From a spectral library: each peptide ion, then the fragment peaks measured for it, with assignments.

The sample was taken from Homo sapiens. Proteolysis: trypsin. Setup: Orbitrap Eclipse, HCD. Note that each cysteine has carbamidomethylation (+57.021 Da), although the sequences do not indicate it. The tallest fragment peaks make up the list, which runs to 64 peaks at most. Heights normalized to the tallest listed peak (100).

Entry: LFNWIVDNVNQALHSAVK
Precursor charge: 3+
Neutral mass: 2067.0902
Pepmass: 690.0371
#peak_mz, Height, ion
120.08, 100, imm F
129.10, 14, y1-H2O
130.07, 10, 
147.11, 21, y1
159.09, 17, imm W
185.16, 9, 
219.15, 10, 
227.10, 14, 
229.01, 17, 
229.05, 12, 
229.12, 11, 
233.16, 80, a2
256.13, 13, 
261.16, 35, b2
262.12, 19, internal-FN
272.18, 21, 
273.13, 33, internal-NW-CO
285.16, 9, 
298.14, 13, 
301.13, 38, internal-NW
329.15, 13, internal-VDN
375.20, 30, b3
404.25, 18, y4
407.11, 11, 
414.21, 23, internal-NWI
428.21, 9, internal-VDNV
448.20, 11, internal-FNW
459.25, 14, 
516.26, 14, 
533.29, 10, a4
541.31, 32, y5
561.29, 14, b4
574.27, 15, 
582.29, 9, 
590.82, 13, y11²⁺
648.34, 14, y12²⁺
654.40, 22, y6
662.22, 8, 
686.31, 14, 
697.87, 31, y13²⁺
725.43, 26, y7
744.38, 29, 
754.41, 33, y14²⁺
836.46, 9, y8-NH3
838.94, 9, y15-NH3²⁺
847.46, 9, y15²⁺
853.48, 15, y8
855.42, 12, 
873.42, 51, 
874.43, 11, 
904.47, 8, y16²⁺
950.51, 11, y9-NH3
967.53, 58, y9
972.50, 33, 
1085.57, 8, 
1092.41, 9, 
1149.56, 9, 
1150.56, 9, 
1180.63, 10, y11
1249.64, 8, 
1256.64, 17, 
1295.66, 30, y12
1377.73, 9, y13-NH3
1394.75, 31, y13
END
Estimated confidence: 99%